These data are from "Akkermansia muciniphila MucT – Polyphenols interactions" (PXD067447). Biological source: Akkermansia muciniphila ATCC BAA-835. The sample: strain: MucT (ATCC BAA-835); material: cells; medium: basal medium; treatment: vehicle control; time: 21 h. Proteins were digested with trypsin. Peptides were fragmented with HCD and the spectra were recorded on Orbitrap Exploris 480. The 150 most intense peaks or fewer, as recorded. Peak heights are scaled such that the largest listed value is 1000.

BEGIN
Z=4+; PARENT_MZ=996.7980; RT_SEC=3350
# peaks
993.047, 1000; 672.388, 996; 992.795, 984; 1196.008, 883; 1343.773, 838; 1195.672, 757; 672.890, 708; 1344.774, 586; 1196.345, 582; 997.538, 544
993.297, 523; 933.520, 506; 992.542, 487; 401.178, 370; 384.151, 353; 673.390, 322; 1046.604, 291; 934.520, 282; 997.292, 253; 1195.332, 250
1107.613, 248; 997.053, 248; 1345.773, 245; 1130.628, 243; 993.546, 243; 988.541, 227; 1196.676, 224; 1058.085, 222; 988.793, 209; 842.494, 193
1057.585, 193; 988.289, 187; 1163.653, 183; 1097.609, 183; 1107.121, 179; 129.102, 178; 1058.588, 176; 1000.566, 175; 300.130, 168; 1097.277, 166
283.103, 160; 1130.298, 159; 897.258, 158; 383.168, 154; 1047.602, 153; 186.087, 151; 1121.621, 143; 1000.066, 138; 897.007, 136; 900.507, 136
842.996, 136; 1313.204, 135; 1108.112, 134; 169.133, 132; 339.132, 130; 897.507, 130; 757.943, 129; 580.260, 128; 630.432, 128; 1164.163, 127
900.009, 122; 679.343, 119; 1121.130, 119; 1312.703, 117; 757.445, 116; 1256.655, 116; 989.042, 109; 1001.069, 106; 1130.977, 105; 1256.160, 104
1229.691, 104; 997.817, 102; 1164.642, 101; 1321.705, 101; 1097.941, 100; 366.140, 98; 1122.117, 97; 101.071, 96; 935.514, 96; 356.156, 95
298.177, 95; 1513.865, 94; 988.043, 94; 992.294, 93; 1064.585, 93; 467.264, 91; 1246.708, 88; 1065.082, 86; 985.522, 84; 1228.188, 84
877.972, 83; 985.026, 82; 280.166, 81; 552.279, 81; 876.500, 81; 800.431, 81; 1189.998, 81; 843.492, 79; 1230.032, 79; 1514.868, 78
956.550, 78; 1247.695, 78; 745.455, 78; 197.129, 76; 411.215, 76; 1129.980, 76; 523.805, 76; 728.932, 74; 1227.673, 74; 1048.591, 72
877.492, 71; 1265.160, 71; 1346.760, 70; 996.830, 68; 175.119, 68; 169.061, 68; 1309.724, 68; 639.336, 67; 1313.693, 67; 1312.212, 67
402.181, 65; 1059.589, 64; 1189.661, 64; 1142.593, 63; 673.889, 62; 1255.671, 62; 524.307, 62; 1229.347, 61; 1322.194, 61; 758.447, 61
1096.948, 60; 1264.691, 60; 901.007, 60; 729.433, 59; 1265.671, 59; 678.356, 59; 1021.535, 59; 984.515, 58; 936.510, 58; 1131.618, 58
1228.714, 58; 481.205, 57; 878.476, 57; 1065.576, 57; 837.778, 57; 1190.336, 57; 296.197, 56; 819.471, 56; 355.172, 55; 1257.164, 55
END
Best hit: QGNTPVVDLDSKLYKLVDSLDGLGLPSLIGMDKLTLR
P(correct): 99%
Runners-up: -
Bond coverage: 22 of 36; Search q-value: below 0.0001; Source protein: UTP--glucose-1-phosphate uridylyltransferase (Amuc_1741, B2UMK3); Residues: 390-426; Organism: Akkermansia muciniphila; Observed mass: 3983.163 Da
Fragment ions: {"175.119": "y1", "630.432": "y5", "745.455": "y6", "876.500": "y7", "933.520": "y8", "467.264": "y8++", "1046.604": "y9", "523.805": "y9++", "1246.708": "y11", "1343.773": "y12", "672.388": "y12++", "728.932": "y13++", "1513.865": "y14", "757.445": "y14++", "842.494": "y16++", "900.009": "y17++", "956.550": "y18++", "1000.066": "y19++", "1057.585": "y20++", "1107.121": "y21++", "1163.653": "y22++", "1096.948": "y30+++", "1129.980": "y31+++", "1195.332": "y33+++", "186.087": "b2", "300.130": "b3", "401.178": "b4", "1228.714": "y11-H2O", "169.061": "b2-NH3", "283.103": "b3-NH3", "383.168": "b4-H2O", "384.151": "b4-NH3", "481.205": "b5-NH3", "678.356": "b7-H2O", "679.343": "b7-NH3", "877.972": "b16-NH3++", "984.515": "b18-H2O++", "985.026": "b18-NH3++", "1142.593": "b21-NH3++", "1255.671": "b24-H2O++", "1256.160": "b24-NH3++", "1312.212": "b25-H2O++", "1312.703": "b25-NH3++", "101.071": "a1", "992.294": "precursor-H2O++++", "992.542": "precursor-NH3++++", "169.133": "PV-CO internal", "197.129": "PV internal", "280.166": "TPV-H2O internal", "296.197": "PVV internal", "298.177": "TPV internal", "524.307": "PVVDL internal", "639.336": "PVVDLD internal", "402.181": "b4 M+1", "672.890": "y12++ M+1", "673.390": "y12++ M+2", "673.889": "y12++ M+3", "729.433": "y13++ M+1", "757.943": "y14++ M+1", "758.447": "y14++ M+2", "842.996": "y16++ M+1", "843.492": "y16++ M+2", "878.476": "b16-NH3++ M+1", "900.507": "y17++ M+1", "901.007": "y17++ M+2", "934.520": "y8 M+1", "985.522": "b18-NH3++ M+1", "992.795": "precursor-NH3++++ M+1", "993.047": "precursor-NH3++++ M+2", "993.297": "precursor-NH3++++ M+3", "1000.566": "y19++ M+1", "1001.069": "y19++ M+2", "1047.602": "y9 M+1", "1058.085": "y20++ M+1", "1058.588": "y20++ M+2", "1097.277": "y30+++ M+1", "1097.609": "y30+++ M+2", "1097.941": "y30+++ M+3", "1164.163": "y22++ M+1", "1195.672": "y33+++ M+1", "1196.008": "y33+++ M+2", "1196.345": "y33+++ M+3", "1256.655": "b24-NH3++ M+1", "1257.164": "b24-NH3++ M+2", "1313.204": "b25-NH3++ M+1", "1344.774": "y12 M+1", "1345.773": "y12 M+2", "1514.868": "y14 M+1"}